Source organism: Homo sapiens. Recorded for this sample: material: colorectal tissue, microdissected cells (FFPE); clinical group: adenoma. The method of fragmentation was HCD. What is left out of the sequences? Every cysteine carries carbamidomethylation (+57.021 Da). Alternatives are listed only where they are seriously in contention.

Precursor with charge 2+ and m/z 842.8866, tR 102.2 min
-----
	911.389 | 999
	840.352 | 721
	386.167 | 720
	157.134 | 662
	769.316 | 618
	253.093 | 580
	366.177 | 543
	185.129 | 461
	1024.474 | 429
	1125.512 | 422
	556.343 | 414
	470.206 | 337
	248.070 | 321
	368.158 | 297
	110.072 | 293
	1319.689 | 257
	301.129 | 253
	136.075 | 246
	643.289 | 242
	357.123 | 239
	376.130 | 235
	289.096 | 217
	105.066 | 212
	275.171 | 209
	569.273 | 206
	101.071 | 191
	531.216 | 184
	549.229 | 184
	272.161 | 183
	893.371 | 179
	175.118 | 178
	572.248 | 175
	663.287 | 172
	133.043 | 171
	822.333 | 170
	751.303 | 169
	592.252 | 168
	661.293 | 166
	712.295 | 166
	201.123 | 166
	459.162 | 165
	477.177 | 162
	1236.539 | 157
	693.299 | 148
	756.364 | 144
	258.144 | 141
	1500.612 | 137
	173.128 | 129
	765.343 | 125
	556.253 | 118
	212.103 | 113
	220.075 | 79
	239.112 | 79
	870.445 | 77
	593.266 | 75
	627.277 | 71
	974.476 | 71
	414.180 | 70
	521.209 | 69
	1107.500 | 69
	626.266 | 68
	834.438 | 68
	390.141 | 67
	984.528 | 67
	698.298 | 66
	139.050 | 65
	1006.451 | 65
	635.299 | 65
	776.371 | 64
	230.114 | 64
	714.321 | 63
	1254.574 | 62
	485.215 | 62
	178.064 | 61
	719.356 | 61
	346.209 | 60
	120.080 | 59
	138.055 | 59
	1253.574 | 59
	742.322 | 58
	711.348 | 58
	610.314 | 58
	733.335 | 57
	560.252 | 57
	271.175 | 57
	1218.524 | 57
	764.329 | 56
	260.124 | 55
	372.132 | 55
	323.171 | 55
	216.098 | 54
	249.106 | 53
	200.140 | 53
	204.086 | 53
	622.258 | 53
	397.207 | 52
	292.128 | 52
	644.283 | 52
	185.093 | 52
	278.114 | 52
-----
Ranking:
  ALSCQTLAAGYYHTE (almost certain, 99%)
Formula: C73H109N19O25S; Theoretical neutral mass: 1683.7563 Da; Precursor error: +1.4 ppm; Cleavages seen: 12 of 14; Protein's organism: Homo sapiens; Observed mass: 1683.759 Da
Peak assignments: 911.389 = y8 | 840.352 = y7 | 386.167 = y3 | 157.134 = a2 | 769.316 = y6 | 185.129 = b2 | 1024.474 = y9 | 1125.512 = y10 | 248.070 = internal SC | 368.158 = y3-H2O | 110.072 = imm H | 301.129 = internal YH | 136.075 = imm Y | 643.289 = b6-H2O | 376.130 = internal SCQ | 289.096 = internal CQ | 101.071 = imm Q | 531.216 = y4-H2O | 549.229 = y4 | 272.161 = b3 | 893.371 = y8-H2O | 133.043 = imm C(cam) | 822.333 = y7-H2O | 751.303 = y6-H2O | 661.293 = b6 | 712.295 = y5 | 201.123 = internal LS | 477.177 = internal SCQT | 756.364 = b7-H2O | 173.128 = internal LS-CO | 212.103 = internal QT-H2O | 220.075 = internal SC-CO | 239.112 = internal HT | 414.180 = b4-H2O | 1107.500 = y10-H2O | 390.141 = internal CQT | 698.298 = y12-H2O²⁺ | 230.114 = internal QT | 1254.574 = y11 M+1 | 1253.574 = y11 | 560.252 = b5 | 372.132 = internal CQT-H2O | 249.106 = y2 | 292.128 = internal AGY